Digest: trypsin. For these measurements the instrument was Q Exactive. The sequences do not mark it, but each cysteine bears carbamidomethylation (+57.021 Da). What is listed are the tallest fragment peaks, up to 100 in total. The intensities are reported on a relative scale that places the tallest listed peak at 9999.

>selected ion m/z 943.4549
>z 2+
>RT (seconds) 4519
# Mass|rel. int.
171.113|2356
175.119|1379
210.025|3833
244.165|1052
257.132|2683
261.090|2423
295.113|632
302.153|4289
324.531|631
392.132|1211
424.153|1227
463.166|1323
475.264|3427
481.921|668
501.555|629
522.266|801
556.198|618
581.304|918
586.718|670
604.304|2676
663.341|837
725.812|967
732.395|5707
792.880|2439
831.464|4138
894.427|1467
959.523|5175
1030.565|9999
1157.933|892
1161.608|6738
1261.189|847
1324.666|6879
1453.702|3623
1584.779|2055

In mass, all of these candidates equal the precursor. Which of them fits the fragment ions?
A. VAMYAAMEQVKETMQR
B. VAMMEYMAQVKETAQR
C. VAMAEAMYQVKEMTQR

VAMMEYMAQVKETAQR, candidate B. For the b and y ions, the match counts are 5 for A, 14 for B and 5 for C.

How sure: near certain
Peak identities:
* 171.113 = b2
* 175.119 = y1
* 261.090 = internal ME
* 295.113 = internal YM
* 302.153 = b3
* 392.132 = internal MME
* 424.153 = internal MEY
* 463.166 = internal AMME
* 475.264 = y4
* 581.304 = y10 2+
* 604.304 = y5
* 732.395 = y6
* 792.880 = y13 2+
* 831.464 = y7
* 959.523 = y8
* 1030.565 = y9
* 1161.608 = y10
* 1324.666 = y11
* 1453.702 = y12